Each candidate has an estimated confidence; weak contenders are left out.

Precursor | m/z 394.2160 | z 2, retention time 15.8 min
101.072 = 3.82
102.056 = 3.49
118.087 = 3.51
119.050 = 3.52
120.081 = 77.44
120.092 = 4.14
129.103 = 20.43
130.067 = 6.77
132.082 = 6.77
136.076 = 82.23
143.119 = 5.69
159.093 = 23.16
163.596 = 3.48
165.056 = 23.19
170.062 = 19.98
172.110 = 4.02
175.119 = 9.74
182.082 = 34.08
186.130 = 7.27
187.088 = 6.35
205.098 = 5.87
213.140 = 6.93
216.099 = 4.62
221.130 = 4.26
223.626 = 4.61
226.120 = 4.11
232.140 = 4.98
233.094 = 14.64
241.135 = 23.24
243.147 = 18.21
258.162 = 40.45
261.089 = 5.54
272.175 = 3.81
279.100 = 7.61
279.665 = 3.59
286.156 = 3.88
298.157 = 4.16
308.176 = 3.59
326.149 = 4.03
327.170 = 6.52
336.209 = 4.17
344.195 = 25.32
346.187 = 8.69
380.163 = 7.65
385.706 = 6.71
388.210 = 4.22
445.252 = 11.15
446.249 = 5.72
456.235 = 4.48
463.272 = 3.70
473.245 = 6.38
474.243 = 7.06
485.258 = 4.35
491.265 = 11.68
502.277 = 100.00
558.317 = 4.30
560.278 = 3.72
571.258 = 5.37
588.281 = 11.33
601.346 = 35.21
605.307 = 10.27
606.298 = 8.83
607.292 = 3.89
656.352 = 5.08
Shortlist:
1. WVGVGNR	confident
Modifications: none
Molecular formula: C35H54N12O9
Explained intensity: 29%
Cleavages seen: 5 of 6
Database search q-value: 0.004
Observed mass: 786.417 Da
Interpreted peaks: 159.093 imm W | 175.119 y1 | 258.162 a2 | 286.156 b2 | 346.187 y3 | 385.706 precursor-NH3²⁺ | 445.252 y4 | 502.277 y5 | 601.346 y6

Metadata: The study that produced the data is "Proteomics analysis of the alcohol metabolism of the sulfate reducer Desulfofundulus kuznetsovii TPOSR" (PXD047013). Sample origin: Desulfofundulus sp. TPOSR. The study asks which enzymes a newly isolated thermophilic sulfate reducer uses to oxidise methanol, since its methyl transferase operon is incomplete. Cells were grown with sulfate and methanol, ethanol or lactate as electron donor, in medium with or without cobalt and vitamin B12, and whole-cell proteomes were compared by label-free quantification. Sample details: strain: TPOSR (DSM 110707); genome: GCF_011393055.1; material: cells; treatment: methanol (20 mM) as electron donor; time: mid-exponential phase. Proteins were cut into peptides with trypsin. Which instrument and fragmentation? Orbitrap Exploris 480 and HCD.